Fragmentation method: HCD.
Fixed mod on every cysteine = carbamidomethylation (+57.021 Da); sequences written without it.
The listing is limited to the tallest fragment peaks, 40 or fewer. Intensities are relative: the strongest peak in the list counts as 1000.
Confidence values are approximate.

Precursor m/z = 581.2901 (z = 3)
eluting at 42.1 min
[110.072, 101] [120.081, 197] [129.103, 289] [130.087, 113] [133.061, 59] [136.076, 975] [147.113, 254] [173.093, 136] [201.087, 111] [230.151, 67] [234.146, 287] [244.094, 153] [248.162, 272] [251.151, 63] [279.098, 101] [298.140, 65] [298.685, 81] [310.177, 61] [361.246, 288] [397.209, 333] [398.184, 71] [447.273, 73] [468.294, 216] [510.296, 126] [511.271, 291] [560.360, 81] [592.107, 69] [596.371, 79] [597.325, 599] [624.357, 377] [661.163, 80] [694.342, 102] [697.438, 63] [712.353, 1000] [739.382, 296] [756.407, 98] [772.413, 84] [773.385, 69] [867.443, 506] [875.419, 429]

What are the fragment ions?
147.113 y1
234.146 y2
397.209 y3
510.296 y4
597.325 y5
712.353 y6
875.419 y7
398.184 b3
511.271 b4
624.357 b5
739.382 b6
867.443 b7
129.103 y1-H2O
130.087 y1-NH3
694.342 y6-H2O
447.273 b4-CH4SO
560.360 b5-CH4SO
244.094 internal DQ
251.151 internal LH
279.098 internal YD
110.072 imm. H
136.076 imm. Y

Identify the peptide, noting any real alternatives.
#1 M(+15.99)LHLIDQYDSLYSK (confidence 99%)

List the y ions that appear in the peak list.
y1, y2, y3, y4, y5, y6 and y7.

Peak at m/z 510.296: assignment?
m/z 510.296 = y4; the last 4 residues (LYSK), charge 1+.